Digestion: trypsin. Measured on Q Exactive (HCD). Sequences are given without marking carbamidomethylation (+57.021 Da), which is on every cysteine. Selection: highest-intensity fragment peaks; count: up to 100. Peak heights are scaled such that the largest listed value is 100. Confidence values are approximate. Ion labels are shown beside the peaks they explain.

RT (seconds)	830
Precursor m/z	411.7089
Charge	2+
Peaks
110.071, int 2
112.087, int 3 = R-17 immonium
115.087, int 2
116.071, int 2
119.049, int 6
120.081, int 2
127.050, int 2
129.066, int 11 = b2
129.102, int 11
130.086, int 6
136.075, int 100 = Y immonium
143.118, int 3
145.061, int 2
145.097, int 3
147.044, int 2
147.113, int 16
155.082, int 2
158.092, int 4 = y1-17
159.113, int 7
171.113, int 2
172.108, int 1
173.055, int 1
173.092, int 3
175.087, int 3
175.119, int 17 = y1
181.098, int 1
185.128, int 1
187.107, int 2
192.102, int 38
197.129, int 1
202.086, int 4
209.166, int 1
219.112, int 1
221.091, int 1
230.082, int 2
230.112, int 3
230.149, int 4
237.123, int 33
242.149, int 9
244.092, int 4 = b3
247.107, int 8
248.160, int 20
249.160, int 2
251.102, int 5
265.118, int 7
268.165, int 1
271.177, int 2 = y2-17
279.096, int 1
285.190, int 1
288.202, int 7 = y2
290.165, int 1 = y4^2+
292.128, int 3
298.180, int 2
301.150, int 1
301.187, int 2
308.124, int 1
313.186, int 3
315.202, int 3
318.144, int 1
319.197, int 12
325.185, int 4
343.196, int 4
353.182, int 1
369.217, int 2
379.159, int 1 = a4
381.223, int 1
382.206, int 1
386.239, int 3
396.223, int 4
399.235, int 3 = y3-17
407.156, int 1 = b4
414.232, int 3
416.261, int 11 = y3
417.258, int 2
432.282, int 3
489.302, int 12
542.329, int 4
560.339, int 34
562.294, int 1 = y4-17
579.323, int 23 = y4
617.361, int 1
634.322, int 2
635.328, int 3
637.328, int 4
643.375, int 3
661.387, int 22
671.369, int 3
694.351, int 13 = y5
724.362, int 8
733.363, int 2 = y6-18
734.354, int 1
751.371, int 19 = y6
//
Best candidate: AGDYQLR [99%]
Bonds covered: 6 of 6; Residues whose order the peaks leave open: none